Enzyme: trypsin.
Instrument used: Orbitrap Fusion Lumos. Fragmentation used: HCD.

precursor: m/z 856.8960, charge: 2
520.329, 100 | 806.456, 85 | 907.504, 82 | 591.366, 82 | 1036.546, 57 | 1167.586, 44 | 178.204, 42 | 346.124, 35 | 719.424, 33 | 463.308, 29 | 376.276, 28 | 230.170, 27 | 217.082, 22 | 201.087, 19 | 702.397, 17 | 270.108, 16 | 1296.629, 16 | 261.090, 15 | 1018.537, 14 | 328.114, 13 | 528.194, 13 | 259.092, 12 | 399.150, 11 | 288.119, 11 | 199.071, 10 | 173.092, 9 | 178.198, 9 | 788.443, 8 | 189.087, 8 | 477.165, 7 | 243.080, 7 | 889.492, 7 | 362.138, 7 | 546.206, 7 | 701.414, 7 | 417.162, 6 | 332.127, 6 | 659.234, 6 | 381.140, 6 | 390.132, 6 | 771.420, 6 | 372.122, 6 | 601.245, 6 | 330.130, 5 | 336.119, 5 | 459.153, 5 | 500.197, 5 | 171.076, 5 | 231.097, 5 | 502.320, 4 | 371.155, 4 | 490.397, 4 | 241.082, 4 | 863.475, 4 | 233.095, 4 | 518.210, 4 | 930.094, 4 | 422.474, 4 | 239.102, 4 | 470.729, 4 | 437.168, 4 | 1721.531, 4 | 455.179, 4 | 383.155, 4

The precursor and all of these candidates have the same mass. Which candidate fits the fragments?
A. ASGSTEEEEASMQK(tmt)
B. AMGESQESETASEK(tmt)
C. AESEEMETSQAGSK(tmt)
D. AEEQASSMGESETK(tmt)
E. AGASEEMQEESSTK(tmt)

C fits best. Compare the matched b and y ions: 1 for A, 1 for B, 14 for C, 3 for D and 1 for E.

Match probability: 99%
What each peak is: TS-H2O internal at 171.076, a(2) at 173.092, TS internal at 189.087, ES-H2O internal at 199.071, b(2) at 201.087, ES internal at 217.082, whole tag at 230.170, ET internal at 231.097, EM-CO internal at 233.095, EE-H2O internal at 241.082, EM-H2O internal at 243.080, EE internal at 259.092, EM internal at 261.090, b(3)-H2O at 270.108, b(3) at 288.119, ESE-H2O internal at 328.114, ESE internal at 346.124, MET internal at 362.138, EEM-H2O internal at 372.122, y(1) at 376.276, EEM internal at 390.132, b(4)-H2O at 399.150, b(4) at 417.162, y(2) at 463.308, SEEM internal at 477.165, y(3)-H2O at 502.320, a(5) at 518.210, y(3) at 520.329, b(5)-H2O at 528.194, b(5) at 546.206, y(4) at 591.366, b(6)-H2O at 659.234, y(5)-H2O at 701.414, y(5)-NH3 at 702.397, y(5) at 719.424, y(6)-H2O at 788.443, y(6) at 806.456, y(7)-H2O at 889.492, y(7) at 907.504, y(8)-H2O at 1018.537, y(8) at 1036.546, y(9) at 1167.586, y(10) at 1296.629